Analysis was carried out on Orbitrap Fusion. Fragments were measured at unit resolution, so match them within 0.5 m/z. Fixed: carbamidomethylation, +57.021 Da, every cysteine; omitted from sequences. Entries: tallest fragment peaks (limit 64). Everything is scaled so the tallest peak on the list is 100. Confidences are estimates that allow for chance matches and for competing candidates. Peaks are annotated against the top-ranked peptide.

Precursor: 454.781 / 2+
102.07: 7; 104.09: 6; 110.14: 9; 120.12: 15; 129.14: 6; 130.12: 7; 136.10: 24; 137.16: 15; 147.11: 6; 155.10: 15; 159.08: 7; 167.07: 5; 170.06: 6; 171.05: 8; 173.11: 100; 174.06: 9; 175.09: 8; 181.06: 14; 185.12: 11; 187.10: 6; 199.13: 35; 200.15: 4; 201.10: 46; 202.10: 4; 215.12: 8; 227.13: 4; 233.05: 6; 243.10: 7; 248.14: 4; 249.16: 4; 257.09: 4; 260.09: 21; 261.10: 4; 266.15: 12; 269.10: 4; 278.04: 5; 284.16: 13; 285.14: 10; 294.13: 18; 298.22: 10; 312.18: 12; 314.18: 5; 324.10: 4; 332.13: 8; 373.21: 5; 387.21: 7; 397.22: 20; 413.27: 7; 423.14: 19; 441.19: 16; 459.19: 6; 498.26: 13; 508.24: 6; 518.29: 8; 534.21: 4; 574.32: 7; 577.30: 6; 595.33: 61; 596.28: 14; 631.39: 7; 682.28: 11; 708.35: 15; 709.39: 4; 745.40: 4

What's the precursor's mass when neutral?
907.547 Da, where the mass equals 2 times (m/z − 1.00728).

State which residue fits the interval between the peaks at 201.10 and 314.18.
That is a gap of 113.08, so it matches leucine or isoleucine (L/I) (residue mass 113.08).

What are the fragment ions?
y1 155.10, y2 284.16, y3 397.22, y4 498.26, y5 595.33, y5 2+ 298.22, y6 708.35, b2 201.10, b3 314.18, y2-H2O 266.15, y5-H2O 577.30, a2 173.11, y5 isotope 596.28, y6 isotope 709.39

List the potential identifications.
SLIPTLEK(+8.01) (prob. 98%)